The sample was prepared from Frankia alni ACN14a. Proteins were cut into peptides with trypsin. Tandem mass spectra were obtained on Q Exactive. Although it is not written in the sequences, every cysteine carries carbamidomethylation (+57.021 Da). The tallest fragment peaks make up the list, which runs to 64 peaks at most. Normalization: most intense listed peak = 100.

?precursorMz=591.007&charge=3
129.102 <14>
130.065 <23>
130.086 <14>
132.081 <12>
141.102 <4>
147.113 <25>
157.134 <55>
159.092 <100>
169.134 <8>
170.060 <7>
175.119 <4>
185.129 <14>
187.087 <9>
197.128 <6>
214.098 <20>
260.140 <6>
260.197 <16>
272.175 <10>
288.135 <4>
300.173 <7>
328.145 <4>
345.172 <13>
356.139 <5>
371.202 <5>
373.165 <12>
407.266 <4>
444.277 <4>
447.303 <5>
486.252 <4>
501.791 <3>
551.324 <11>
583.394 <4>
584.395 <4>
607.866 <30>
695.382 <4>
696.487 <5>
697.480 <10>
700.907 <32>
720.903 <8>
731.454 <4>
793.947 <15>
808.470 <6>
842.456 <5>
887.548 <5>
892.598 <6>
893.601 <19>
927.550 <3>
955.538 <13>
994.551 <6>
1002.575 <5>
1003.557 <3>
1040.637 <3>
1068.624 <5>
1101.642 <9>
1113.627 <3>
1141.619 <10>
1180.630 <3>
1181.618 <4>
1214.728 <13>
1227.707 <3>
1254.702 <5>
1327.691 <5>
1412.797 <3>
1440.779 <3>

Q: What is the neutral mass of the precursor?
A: In daltons, 1769.999, from (m/z − 1.00728) × 3.

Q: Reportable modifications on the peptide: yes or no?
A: Nope.

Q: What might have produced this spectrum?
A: {"ALWWLVDRPNLFIK": "99%"}

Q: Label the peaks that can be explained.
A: [(159.09, "immonium W"), (157.13, "a2"), (700.91, "y11++"), (607.87, "y10++"), (147.11, "y1"), (260.20, "y2"), (793.95, "y12++"), (130.09, "y1-NH3"), (129.10, "y1-H2O"), (185.13, "b2"), (345.17, "WW-CO internal"), (1214.73, "y10"), (373.17, "WW internal"), (551.32, "y9++"), (272.18, "LW-CO internal"), (1101.64, "y9"), (300.17, "LW internal"), (371.20, "VDR internal"), (1002.58, "y8"), (887.55, "y7"), (407.27, "y3"), (444.28, "y7++"), (486.25, "LWW internal"), (501.79, "y8++")]

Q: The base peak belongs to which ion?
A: Ion immonium W is the peak at m/z 159.092: the immonium ion of tryptophan.